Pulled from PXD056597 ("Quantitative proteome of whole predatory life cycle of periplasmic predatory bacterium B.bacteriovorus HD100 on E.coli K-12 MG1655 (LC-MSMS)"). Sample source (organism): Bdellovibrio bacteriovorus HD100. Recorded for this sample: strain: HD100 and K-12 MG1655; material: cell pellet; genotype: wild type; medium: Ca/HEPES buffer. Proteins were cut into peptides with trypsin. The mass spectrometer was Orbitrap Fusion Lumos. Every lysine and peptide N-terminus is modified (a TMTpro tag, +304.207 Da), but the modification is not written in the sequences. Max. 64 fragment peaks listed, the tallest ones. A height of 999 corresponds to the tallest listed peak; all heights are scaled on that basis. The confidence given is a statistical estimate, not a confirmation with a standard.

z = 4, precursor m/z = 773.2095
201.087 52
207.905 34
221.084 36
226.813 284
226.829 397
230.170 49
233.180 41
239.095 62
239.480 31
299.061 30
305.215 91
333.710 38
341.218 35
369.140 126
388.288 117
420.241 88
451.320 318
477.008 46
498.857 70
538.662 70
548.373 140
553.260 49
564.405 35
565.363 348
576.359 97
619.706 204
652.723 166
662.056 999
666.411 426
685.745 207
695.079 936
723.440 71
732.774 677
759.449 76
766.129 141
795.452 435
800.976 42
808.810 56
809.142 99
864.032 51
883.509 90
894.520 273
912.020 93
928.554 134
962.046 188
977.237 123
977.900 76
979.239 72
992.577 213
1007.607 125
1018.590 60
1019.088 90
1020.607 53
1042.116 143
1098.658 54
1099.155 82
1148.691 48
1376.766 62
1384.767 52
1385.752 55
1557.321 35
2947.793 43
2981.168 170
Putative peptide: DAKKEEIEQVLVETNK
P(correct): 99%
PTMs: only the fixed ones
Cleavages seen: 11 of 15
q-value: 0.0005
Peak labels: 662.056 -> b9³⁺, 695.079 -> b10³⁺, 732.774 -> b11³⁺, 795.452 -> y4, 666.411 -> y3, 565.363 -> y2, 451.320 -> y1, 894.520 -> y5, 992.577 -> b9²⁺, 1042.116 -> b10²⁺, 928.554 -> b8²⁺, 1007.607 -> y6, 809.142 -> b13³⁺ M+1, 576.359 -> b7³⁺, 305.215 -> cleaved tag, 420.241 -> b1, 1099.155 -> b11²⁺ M+1, 538.662 -> b6³⁺, 808.810 -> b13³⁺, 1098.658 -> b11²⁺, 864.032 -> b7²⁺, 333.710 -> y3²⁺, 341.218 -> int(QVL)